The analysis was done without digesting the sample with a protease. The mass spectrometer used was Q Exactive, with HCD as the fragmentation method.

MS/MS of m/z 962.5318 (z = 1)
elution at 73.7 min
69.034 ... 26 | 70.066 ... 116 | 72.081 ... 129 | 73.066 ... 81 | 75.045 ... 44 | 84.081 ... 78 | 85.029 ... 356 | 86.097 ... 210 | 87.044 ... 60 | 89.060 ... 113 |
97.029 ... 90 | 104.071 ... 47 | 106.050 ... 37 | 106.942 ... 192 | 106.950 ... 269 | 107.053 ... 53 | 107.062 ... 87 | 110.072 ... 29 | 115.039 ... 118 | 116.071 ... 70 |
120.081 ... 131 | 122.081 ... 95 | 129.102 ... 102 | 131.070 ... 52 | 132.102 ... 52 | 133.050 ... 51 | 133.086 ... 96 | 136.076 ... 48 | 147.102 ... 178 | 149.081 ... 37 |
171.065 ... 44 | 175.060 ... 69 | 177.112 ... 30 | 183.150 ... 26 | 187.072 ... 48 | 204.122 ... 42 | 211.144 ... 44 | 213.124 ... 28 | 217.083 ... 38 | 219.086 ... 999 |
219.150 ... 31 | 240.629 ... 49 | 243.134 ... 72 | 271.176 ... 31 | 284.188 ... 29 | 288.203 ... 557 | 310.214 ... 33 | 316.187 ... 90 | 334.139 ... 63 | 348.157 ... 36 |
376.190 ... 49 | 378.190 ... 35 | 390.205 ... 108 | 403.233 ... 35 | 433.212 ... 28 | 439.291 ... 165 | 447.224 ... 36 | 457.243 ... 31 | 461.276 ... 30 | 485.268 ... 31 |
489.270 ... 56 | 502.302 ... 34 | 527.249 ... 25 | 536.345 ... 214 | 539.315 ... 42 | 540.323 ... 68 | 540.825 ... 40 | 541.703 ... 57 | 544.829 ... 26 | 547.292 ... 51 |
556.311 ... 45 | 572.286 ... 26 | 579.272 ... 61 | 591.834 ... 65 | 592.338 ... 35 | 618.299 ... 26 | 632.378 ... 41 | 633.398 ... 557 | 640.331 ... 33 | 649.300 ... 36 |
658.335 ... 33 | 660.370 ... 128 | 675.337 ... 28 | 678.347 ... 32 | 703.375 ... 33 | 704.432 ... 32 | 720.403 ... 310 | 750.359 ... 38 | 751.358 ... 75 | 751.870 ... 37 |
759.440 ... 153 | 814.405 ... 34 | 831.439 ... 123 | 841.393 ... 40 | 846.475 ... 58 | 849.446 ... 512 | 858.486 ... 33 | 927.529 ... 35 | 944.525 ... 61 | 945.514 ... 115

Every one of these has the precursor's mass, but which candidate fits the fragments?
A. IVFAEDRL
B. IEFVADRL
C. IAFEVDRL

Choice B (IEFVADRL). Matched b and y ions: 6 for A, 10 for B and 7 for C.

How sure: confident, 99%
Ion assignments: 132.102 y1+ | 288.203 y2+ | 403.233 y3+ | 720.403 y6+ | 849.446 y7+ | 243.134 b2+ | 390.205 b3+ | 489.270 b4+ | 675.337 b6+ | 831.439 b7+ | 457.243 y4-NH3+ | 556.311 y5-NH3+ | 703.375 y6-NH3+ | 814.405 b7-NH3+ | 461.276 a4+ | 944.525 p-H2O+ | 945.514 p-NH3+ | 376.190 internal EFV | 433.212 internal FVAD | 447.224 internal EFVA | 72.081 imm V | 86.097 imm L/I | 120.081 imm F